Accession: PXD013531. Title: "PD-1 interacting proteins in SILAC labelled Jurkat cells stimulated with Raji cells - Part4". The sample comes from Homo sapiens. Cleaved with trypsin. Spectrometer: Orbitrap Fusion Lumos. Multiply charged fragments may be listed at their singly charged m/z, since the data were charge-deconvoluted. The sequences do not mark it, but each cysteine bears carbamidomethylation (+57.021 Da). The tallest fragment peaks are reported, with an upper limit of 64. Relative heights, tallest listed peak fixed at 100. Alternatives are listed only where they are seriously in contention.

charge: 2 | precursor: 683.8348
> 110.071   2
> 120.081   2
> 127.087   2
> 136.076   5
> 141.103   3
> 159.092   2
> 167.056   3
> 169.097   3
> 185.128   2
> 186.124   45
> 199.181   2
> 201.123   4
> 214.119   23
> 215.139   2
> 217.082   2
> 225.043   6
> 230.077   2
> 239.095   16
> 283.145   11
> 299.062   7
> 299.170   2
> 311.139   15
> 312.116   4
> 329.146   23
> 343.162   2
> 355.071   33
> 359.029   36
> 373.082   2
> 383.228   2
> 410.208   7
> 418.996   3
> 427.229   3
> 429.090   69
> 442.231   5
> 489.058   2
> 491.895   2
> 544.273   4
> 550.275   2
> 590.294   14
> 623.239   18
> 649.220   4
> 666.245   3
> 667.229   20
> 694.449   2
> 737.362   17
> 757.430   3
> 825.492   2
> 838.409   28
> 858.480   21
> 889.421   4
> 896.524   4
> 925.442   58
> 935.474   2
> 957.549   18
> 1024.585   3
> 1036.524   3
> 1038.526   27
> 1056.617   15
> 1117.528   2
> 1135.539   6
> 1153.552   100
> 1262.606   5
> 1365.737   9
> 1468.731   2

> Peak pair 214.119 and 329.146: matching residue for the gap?
Here the gap is 115.027, a match for aspartate (D) with its residue mass of 115.027.

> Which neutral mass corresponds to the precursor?
That works out to 1365.655 Da: (m/z − 1.00728) × 2.

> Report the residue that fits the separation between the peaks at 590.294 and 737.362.
The spacing of 147.068 matches phenylalanine (F), whose residue mass is 147.068.

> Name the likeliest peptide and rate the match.
1. NVDLSTFYQNR[+10.0083] (very strong)

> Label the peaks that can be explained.
imm(F) = 120.081, imm(Y) = 136.076, y1 = 185.128, a2 = 186.124, internal-LS = 201.123, b2 = 214.119, y2 = 299.170, b3-H2O = 311.139, b3-NH3 = 312.116, b3 = 329.146, y3 = 427.229, b4 = 442.231, y4 = 590.294, y5 = 737.362, y6 = 838.409, y7 = 925.442, y8 = 1038.526, y9-H2O = 1135.539, y9 = 1153.552

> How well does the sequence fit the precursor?
m/z (calc) = 683.8349; error = -0.1 ppm.

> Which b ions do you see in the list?
b2, b3 and b4.

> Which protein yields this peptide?
Mitochondrial import receptor subunit TOM70 (TOMM70, O94826), residues 149 to 159.